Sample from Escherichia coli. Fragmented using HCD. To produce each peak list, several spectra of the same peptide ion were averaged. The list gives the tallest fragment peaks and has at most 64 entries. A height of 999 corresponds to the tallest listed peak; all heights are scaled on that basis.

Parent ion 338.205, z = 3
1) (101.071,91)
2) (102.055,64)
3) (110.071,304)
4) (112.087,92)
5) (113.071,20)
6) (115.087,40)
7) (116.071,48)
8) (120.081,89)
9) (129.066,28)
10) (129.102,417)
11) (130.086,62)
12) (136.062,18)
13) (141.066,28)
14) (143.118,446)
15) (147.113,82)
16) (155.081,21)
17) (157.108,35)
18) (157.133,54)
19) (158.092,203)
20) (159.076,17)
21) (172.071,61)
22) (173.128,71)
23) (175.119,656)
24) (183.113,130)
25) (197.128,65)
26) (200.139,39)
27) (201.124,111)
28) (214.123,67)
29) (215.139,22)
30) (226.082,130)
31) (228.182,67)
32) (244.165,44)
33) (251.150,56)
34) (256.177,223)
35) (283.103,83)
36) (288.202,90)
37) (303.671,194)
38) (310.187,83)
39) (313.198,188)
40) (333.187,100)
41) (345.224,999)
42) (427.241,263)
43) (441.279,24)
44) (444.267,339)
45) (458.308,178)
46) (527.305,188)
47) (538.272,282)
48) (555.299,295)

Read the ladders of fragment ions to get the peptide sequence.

With a charge of 3+, the precursor at m/z 338.205 amounts to 1011.593 Da as a neutral molecule.

The y series is read from the C-terminus and starts from water plus a proton (19.018):
y1 175.119: +156.101 = R
y2 288.202: +113.083 = L/I
y3 345.224: +57.022 = G
y4 458.308: +113.084 = L/I
End of the y ladder to MH+: 554.29 = residues left unassigned

b-ion series, N-terminus onward, starting at 1.007 (a proton):
b2 256.177: +255.170 = possibly R + V
b3 313.198: +57.021 = G
b4 427.241: +114.043 = N
b5 555.299: +128.058 = Q

Reading, N- to C-terminus: <gap 255.170>GNQLGLR (unresolved stretches are given as masses). Read L as L or I.

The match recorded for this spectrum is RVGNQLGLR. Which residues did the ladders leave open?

Gap 255.170 -> RV (255.170)
Its calculated mass is 1011.594 Da, and the precursor gives 1011.593.

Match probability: 99%
Interpreted peaks: 345.224 is y3, 175.119 is y1, 555.299 is b5, 538.272 is b5-NH3, 427.241 is b4, 256.177 is b2, 158.092 is y1-NH3, 527.305 is a5, 313.198 is b3, 458.308 is y4, 112.087 is R-NH3 immonium, 101.071 is Q immonium, 288.202 is y2, 120.081 is b2-NH3++, 214.123 is b4++, 228.182 is a2, 172.071 is internal GN, 157.108 is y1-H2O, 441.279 is y4-NH3